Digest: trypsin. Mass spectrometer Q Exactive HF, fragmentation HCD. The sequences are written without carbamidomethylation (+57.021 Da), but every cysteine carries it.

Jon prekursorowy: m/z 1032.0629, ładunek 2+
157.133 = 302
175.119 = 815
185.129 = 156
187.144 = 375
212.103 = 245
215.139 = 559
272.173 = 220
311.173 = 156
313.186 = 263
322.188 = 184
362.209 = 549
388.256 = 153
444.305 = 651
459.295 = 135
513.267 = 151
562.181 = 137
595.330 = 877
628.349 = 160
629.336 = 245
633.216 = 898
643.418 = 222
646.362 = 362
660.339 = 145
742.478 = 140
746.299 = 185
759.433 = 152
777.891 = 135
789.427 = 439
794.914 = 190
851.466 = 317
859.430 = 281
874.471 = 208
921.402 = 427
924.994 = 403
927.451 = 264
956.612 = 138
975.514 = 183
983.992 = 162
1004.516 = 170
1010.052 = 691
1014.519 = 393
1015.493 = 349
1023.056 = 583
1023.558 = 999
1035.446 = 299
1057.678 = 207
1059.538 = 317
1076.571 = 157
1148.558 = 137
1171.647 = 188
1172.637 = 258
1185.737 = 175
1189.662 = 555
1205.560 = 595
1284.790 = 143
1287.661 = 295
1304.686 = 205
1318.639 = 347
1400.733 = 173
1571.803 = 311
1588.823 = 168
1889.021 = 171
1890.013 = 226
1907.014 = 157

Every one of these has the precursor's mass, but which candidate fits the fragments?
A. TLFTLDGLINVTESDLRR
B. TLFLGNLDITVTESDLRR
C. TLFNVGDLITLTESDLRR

Best fit: B
Matches (b and y ions) = 9 for A, 17 for B and 8 for C.

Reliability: 99%
Fragment annotation: {"175.119": "y1", "187.144": "a2", "215.139": "b2", "362.209": "b3", "444.305": "y3", "595.330": "y10^2+", "628.349": "b6-H2O", "629.336": "b6-NH3", "646.362": "b6", "759.433": "b7", "794.914": "y14^2+", "851.466": "y15^2+", "859.430": "y7-NH3", "874.471": "b8", "924.994": "y16^2+", "975.514": "y8", "1023.056": "precursor-H2O^2+", "1023.558": "precursor-NH3^2+", "1059.538": "y9-NH3", "1076.571": "y9", "1171.647": "y10-H2O", "1172.637": "y10-NH3", "1189.662": "y10", "1287.661": "y11-NH3", "1304.686": "y11", "1400.733": "b13-NH3", "1571.803": "y14-NH3", "1588.823": "y14", "1889.021": "b17", "1890.013": "b17 isotope"}